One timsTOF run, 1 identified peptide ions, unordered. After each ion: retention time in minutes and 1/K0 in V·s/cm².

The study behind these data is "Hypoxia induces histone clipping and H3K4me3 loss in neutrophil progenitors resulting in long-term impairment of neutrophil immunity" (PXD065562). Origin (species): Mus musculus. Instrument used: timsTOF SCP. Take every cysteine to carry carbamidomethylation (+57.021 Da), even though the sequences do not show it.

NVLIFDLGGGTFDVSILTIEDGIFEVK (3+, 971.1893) RT 31.4 min; 1/K0 = 1.224